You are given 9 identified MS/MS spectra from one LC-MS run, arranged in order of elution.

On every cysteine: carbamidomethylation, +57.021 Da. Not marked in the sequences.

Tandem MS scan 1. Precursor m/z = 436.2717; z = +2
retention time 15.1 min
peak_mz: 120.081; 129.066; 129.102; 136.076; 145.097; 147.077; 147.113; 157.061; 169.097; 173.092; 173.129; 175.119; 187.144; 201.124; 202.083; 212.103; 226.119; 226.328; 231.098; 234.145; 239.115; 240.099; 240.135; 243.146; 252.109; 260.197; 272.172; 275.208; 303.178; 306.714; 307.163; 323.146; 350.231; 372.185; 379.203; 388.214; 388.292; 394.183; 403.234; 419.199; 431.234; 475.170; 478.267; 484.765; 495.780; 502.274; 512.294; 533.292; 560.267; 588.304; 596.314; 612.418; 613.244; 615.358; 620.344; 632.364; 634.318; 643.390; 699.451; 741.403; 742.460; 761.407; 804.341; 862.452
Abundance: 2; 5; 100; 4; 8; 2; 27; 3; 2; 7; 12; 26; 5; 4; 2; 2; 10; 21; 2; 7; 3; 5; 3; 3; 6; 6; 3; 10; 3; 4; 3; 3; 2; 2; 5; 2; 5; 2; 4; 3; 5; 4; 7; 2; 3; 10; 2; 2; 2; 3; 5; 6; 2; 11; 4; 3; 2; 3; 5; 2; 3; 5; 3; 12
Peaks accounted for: y1 +K at 147.113, y5 at 612.418, y5^2+ at 306.714, y6 +S at 699.451, y6^2+ at 350.231, b2 +TA at 173.092, y1-H2O at 129.102, a2 at 145.097
Best hit: TASPLVRK
Confidence: 0.90
Order not shown by the fragments: T1-A2, P4-R7
Further peaks fit a co-eluting peptide: LSNKTEEDIKK (3+), giving b2 at 201.124, y2 at 275.208, y3 at 388.292, y5 at 632.364, y6 at 761.407, y7 at 862.452

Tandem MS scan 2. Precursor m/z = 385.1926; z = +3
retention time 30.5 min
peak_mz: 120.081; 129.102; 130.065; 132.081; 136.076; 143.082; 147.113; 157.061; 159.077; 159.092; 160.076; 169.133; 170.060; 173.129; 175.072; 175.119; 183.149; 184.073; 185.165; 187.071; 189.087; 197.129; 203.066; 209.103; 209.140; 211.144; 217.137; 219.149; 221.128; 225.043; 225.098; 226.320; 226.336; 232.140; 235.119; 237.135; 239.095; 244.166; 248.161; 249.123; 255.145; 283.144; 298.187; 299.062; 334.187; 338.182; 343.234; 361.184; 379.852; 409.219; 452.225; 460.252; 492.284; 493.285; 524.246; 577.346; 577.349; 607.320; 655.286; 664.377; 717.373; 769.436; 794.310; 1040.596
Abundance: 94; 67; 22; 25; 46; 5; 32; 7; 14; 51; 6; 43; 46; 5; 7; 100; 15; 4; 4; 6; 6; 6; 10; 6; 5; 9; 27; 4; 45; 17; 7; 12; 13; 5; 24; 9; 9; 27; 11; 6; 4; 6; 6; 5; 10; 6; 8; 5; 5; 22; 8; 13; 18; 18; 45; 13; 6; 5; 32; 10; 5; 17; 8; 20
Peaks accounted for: y1 +K at 147.113, y2 +P at 244.166, y3 +V at 343.234, y5 +PH at 577.346, y6 +S at 664.377, y1-H2O at 129.102, W immonium at 159.092
Best hit: WSDTSPHVPK
Confidence: 0.90
Order not shown by the fragments: W1-T4, P6-H7

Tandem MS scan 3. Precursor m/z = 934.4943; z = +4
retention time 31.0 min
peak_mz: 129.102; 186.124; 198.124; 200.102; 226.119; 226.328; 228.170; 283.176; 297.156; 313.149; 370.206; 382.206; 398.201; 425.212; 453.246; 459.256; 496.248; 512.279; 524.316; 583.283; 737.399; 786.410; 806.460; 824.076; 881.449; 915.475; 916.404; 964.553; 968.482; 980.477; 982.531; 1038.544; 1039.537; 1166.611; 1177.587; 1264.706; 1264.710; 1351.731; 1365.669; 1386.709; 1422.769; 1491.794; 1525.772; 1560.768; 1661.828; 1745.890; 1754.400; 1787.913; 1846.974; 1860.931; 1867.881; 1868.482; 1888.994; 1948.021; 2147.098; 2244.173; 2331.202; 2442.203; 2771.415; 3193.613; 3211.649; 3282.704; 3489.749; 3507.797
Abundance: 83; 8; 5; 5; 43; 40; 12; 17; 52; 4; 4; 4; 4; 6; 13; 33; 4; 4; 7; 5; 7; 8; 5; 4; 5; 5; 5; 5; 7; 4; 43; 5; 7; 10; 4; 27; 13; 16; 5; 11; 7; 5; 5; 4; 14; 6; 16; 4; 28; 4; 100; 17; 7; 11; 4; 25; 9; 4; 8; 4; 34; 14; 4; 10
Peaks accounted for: y5 at 459.256, y8 +AQQ at 786.410, y10 +PV at 982.531, y13 +PGK at 1264.706, y14 +S at 1351.731, y15 +A at 1422.769, y19 at 1846.974, y20 +T at 1948.021, y21^2+ +Q at 1038.544, y23 +PA at 2244.173, y24 +S at 2331.202, y28 at 2771.415, y33 at 3211.649, y34 +A at 3282.704, y36 +PQ at 3507.797, y36^2+ at 1754.400, b2 +VK at 228.170, b5 +PQA at 524.316, b10 at 964.553, b15 at 1491.794, b19 at 1888.994, y1-H2O at 129.102, y19-NH3^2+ at 915.475, y33-H2O at 3193.613, y36-NH3^2+ at 1745.890, b15-H2O^2+ at 737.399, int(GK) at 186.124, int(PQ-CO) at 198.124, int(QA) at 200.102, int(PQ) at 226.119, int(GKP) at 283.176, int(PQA) at 297.156, int(PSQ) at 313.149, int(GKPS) at 370.206, int(PAQT) at 398.201, int(PAQQ) at 425.212, int(PAQQA) at 496.248, int(PAQQAS) at 583.283
Best hit: VKPQAPGTGKPSQQSPAQTPAQQASPGKPVAQQPGSAK
Confidence: 0.90
Order not shown by the fragments: V1-K2, P3-Q4, P6-K10, P11-Q14, P16-A17, P20-Q23, P26-K28, P29-V30, A31-Q33, P34-K38

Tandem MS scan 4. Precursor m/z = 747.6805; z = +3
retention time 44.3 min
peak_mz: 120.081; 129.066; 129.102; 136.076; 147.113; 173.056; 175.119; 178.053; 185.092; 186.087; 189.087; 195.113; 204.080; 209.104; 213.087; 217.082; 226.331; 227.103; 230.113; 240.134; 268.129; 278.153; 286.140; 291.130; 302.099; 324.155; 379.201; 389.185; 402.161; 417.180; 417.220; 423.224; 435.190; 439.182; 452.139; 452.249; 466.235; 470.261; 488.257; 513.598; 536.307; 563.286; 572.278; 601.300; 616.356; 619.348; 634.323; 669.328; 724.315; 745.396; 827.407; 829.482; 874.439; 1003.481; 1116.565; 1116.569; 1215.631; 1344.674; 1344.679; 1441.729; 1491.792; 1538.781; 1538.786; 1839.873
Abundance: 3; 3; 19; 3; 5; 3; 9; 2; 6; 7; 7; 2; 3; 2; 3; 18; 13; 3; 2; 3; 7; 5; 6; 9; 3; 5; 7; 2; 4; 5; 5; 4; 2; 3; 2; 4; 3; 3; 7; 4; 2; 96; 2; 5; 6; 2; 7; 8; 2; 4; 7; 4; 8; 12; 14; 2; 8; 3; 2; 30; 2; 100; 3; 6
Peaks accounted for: y1 +R at 175.119, y4 +GNA at 417.220, y5 +A at 488.257, y6 +K at 616.356, y7 +E at 745.396, y8 +E at 874.439, y9 +E at 1003.481, y10 +L at 1116.565, y11 +V at 1215.631, y12 +E at 1344.674, y13 +P at 1441.729, y14 +P at 1538.781, y15^2+ +D at 827.407, y17 +GE at 1839.873, b2 +TD at 217.082, b4 +GQ at 402.161, a2 at 189.087, int(AG) at 129.066, int(DG) at 173.056, int(DP-CO) at 185.092, int(GQ) at 186.087, int(PP) at 195.113, int(DP) at 213.087, int(PE) at 227.103, int(GED) at 302.099, int(PPE) at 324.155, int(PPEV) at 423.224, int(EDPP) at 439.182, int(PPEVL) at 536.307
Best hit: TDGQGEDPPEVLEEEKAGNAR
Confidence: 0.99
Order not shown by the fragments: T1-D2, G3-Q4, G5-E6, G18-A20

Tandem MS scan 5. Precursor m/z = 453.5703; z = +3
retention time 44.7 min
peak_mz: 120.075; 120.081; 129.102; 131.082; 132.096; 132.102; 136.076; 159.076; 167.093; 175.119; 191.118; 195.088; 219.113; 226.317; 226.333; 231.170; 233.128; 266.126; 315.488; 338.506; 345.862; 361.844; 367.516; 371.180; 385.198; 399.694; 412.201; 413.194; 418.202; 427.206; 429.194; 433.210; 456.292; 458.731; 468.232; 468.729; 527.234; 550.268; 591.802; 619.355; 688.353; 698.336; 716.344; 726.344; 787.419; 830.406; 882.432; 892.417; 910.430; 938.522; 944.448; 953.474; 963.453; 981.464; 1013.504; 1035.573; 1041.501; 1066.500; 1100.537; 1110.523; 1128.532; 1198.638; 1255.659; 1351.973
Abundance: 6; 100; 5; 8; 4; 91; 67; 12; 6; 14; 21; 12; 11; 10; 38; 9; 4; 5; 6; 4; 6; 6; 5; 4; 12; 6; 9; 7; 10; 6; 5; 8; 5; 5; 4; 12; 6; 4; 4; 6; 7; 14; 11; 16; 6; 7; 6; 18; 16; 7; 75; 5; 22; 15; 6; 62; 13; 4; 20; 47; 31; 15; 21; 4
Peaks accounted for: y1 +L at 132.102, y2 +V at 231.170, b2 +FA at 219.113, b4 +GH at 413.194, b5 +N at 527.234, b7 +FR at 830.406, b8 +N at 944.448, b9 +P at 1041.501, b10 +S at 1128.532, b10-H2O at 1110.523, a2 at 191.118, a4 at 385.198, a9 at 1013.504, a10 at 1100.537, int(GH-CO) at 167.093, int(GH) at 195.088, int(AGH) at 266.126, F immonium at 120.081
Best hit: FAGHNFRNPSVL
Confidence: 0.99
Order not shown by the fragments: F1-A2, G3-H4, F6-R7
Further peaks fit a co-eluting peptide: TGYPYRYPALR (3+), giving b2 at 159.076, y1 at 175.119, y4 at 456.292, y5 at 619.355, y7 at 938.522, y8 at 1035.573, y9 at 1198.638, y10 at 1255.659

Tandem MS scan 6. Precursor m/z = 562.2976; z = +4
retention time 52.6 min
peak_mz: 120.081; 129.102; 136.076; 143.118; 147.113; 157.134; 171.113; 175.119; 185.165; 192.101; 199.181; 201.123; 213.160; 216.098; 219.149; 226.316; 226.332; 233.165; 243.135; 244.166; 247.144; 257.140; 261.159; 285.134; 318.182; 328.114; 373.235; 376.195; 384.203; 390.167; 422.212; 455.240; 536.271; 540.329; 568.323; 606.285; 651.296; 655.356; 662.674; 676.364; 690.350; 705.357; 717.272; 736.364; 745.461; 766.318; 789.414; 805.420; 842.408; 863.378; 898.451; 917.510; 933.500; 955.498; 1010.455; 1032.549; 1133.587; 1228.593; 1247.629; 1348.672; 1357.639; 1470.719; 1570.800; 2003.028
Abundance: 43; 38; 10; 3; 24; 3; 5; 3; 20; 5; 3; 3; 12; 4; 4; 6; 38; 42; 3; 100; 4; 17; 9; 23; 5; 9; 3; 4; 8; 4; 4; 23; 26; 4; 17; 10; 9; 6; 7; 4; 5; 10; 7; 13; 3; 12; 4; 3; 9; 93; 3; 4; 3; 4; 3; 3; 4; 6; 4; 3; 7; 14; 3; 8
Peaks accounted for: y1 +K at 147.113, y2 +P at 244.166, y6 at 676.364, y8 +KE at 933.500, b2 +HF at 285.134, b3 +V at 384.203, b4 +A at 455.240, b5 +L at 568.323, b6 +S at 655.356, b18 at 2003.028, y1-H2O at 129.102, a2 at 257.140, a5 at 540.329, int(FVA) at 318.182, F immonium at 120.081
Best hit: HFVALSTNTDKVKEFGIDPK
Confidence: 0.90
Order not shown by the fragments: H1-F2, T7-V12, K13-E14, F15-D18

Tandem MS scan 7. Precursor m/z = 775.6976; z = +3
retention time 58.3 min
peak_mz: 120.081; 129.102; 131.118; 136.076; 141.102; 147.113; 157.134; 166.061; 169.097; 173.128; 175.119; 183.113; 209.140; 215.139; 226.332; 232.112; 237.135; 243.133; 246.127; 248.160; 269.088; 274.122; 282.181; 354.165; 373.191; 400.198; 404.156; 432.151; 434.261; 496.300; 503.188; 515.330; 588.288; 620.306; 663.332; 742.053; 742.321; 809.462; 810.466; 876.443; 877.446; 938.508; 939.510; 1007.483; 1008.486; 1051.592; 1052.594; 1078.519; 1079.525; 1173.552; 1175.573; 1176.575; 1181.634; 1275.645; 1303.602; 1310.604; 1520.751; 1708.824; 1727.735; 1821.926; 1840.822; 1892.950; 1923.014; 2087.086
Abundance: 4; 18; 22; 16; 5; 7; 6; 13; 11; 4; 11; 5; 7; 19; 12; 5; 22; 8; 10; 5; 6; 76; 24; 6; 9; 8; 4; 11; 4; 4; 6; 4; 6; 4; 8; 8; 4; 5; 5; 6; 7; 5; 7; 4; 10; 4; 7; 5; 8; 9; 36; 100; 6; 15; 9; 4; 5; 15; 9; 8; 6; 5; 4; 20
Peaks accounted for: y1 +R at 175.119, y4 +LVQ at 515.330, y6^2+ +DD at 373.191, y10 at 1173.552, y11 +H at 1310.604, y14 +CQE at 1727.735, y15 +L at 1840.822, b2 +EI at 243.133, b3-H2O at 354.165, a2 at 215.139
Best hit: EIELLCQEHGQENDDLVQR
Confidence: 0.90
Order not shown by the fragments: E1-I2, E3-L4, C6-E8, G10-N13, L16-Q18
Further peaks fit a co-eluting peptide: LCVPAMNVNDSVTK (2+), giving y1 at 147.113, y2 at 248.160, b2 at 274.122, y4 at 434.261, y6 at 663.332, y8 at 876.443, y9 at 1007.483, y10 at 1078.519, y11 at 1175.573

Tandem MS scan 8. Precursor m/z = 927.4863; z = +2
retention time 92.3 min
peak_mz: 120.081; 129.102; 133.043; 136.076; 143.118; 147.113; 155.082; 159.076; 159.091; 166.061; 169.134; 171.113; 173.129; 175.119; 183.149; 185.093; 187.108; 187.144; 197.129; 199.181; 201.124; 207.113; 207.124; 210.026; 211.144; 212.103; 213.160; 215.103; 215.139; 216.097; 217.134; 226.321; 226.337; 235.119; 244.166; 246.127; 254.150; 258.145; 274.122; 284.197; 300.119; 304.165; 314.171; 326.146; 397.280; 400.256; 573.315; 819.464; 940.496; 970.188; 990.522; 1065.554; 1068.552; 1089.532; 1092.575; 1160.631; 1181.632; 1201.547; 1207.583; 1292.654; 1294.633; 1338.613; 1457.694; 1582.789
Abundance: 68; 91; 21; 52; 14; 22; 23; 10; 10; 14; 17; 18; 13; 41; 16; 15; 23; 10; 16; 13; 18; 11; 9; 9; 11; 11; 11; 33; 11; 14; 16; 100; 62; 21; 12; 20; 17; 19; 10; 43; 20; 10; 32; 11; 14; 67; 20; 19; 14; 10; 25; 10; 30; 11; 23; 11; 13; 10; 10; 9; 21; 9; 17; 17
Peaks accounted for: y1 +K at 147.113, y4 +PGV at 400.256, y10 at 1092.575, y12 +SD at 1294.633, y13 +Y at 1457.694, b2 +GI at 171.113, b3 +I at 284.197, b4 +L at 397.280, y1-H2O at 129.102, a2 at 143.118, int(VPG) at 254.150, int(SDP) at 300.119, F immonium at 120.081, Y immonium at 136.076
Best hit: GIILYSDPADYFVPGVK
Confidence: 0.99
Order not shown by the fragments: G1-I2, S6-D7, P8-V13, P14-V16

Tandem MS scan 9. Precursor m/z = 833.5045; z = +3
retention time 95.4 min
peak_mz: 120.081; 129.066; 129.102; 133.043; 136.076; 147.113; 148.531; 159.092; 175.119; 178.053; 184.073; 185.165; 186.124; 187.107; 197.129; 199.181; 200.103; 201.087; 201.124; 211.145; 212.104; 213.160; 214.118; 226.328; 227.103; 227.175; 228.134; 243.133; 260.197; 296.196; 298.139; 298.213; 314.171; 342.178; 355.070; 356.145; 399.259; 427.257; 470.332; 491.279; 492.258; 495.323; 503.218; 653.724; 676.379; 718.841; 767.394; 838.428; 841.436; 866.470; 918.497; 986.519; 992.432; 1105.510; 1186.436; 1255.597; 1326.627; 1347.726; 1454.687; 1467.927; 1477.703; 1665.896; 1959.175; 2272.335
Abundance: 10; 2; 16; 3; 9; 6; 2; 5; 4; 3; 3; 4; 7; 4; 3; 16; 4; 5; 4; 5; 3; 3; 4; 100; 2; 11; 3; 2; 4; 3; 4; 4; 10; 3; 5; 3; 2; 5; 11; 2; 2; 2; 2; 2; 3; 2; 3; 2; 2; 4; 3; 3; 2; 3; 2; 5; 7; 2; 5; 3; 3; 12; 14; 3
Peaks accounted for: y1 +K at 147.113, y2 +I at 260.197, y4 +PL at 470.332, y14 at 1467.927, y19 at 1959.175, y22 +AEL at 2272.335, b2 +LL at 227.175, b3 +A at 298.213, b4 +E at 427.257, y1-H2O at 129.102, a2 at 199.181, a4 at 399.259
Best hit: LLAELPASVHALTGVDLSKIPLIK
Confidence: 0.90
Order not shown by the fragments: P6-H10, A11-I20, P21-L22
Further peaks fit a co-eluting peptide: NVQAEEMVEFSSGLK (2+), giving b2 at 214.118, b3 at 342.178, y7 at 767.394, y11 at 1255.597, y12 at 1326.627, y13 at 1454.687

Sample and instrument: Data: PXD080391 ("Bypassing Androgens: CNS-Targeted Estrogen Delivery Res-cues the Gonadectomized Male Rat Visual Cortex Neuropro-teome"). Sampled organism(s): Rattus norvegicus. The sample: strain: Brown Norway; material: visual cortex; treatment: orchiectomy. Proteins were cut into peptides with trypsin. Spectrometer: Orbitrap Exploris 480.